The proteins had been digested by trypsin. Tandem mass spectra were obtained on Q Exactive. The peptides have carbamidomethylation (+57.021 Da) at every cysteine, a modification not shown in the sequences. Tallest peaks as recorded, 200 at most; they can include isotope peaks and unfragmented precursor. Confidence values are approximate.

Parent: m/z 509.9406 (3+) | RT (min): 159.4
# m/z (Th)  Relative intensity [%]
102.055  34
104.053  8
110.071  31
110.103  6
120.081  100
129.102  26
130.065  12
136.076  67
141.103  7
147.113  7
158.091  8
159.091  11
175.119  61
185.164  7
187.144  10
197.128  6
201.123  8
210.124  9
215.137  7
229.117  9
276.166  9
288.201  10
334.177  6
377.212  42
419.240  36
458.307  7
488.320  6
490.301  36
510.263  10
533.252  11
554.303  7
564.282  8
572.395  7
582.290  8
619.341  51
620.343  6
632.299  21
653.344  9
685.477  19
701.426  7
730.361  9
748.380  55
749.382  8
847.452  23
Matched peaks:
m/z 175.119: y1+
m/z 276.166: y2+
m/z 377.212: y3+
m/z 490.301: y4+
m/z 619.341: y5+
m/z 748.380: y6+
m/z 847.452: y7+
m/z 582.290: b5+
m/z 158.091: y1-NH3+
m/z 730.361: y6-H2O+
m/z 564.282: b5-H2O+
m/z 187.144: internal IT-CO
m/z 197.128: internal IT-H2O
m/z 201.123: internal VE-CO
m/z 215.137: internal IT
m/z 229.117: internal VE
m/z 334.177: internal YGL
m/z 102.055: imm(E)
m/z 120.081: imm(F)
m/z 136.076: imm(Y)
m/z 620.343: y5+ isotope
m/z 749.382: y6+ isotope
Rank 1: FTYGLVVEEITTR
Match confidence: very high, 99%
Calculated monoisotopic mass: 1526.7981 Da; Bonds covered: 8 of 12; Observed mass: 1526.800 Da; Residues whose order the peaks leave open: F1-L5